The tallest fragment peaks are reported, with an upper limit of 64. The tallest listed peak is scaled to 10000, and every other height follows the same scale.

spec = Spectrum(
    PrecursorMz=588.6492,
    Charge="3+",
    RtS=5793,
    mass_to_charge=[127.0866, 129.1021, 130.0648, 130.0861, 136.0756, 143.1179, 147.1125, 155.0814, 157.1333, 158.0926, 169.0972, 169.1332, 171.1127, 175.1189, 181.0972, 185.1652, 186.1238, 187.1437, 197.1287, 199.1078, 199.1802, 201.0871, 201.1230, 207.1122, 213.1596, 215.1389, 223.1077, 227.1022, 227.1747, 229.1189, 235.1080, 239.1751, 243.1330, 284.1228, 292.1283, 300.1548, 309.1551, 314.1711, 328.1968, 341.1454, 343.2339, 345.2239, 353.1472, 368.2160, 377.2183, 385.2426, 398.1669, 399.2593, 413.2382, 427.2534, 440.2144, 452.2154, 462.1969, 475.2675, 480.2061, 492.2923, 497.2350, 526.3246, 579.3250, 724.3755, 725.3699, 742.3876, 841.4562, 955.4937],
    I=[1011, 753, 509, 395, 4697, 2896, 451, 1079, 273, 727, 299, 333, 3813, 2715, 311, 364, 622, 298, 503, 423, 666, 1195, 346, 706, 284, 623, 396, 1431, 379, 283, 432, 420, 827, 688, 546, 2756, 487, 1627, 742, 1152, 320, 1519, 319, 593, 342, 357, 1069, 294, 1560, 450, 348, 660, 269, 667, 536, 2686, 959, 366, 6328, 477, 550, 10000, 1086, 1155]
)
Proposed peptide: VAELIGPENVYSFGIR
Certainty: confident
Could also be: none close
Mods: none
Monoisotopic mass: 1762.9254 Da
Error: +0.2 ppm
Share of listed intensity explained: 83%
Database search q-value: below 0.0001
What each peak is:
127.0866 → int. GP-CO
136.0756 → imm(Y)
143.1179 → a2
155.0814 → int. GP
158.0926 → y1-NH3
171.1127 → b2
175.1189 → y1
199.1078 → int. PE-CO
199.1802 → int. LI-CO
201.0871 → int. AE
207.1122 → int. SF-CO
215.1389 → int. EL-CO
227.1022 → int. PE
227.1747 → int. LI
235.1080 → int. SF
243.1330 → int. EL
284.1228 → int. GPE
292.1283 → int. SFG
300.1548 → b3
314.1711 → int. AEL
328.1968 → y3-NH3
341.1454 → int. PEN
345.2239 → y3
385.2426 → a4
398.1669 → int. GPEN
413.2382 → b4
427.2534 → int. AELI
440.2144 → int. PENV
475.2675 → y4-NH3
492.2923 → y4
526.3246 → b5
579.3250 → y5
724.3755 → y6-H2O
742.3876 → y6
841.4562 → y7
955.4937 → y8

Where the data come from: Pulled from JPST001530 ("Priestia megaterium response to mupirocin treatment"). Sample from Priestia megaterium NBRC 15308 = ATCC 14581. Conditions of this sample: strain: NBRC 15308 (ATCC 14581). Proteolysis: trypsin. Spectra from Q Exactive.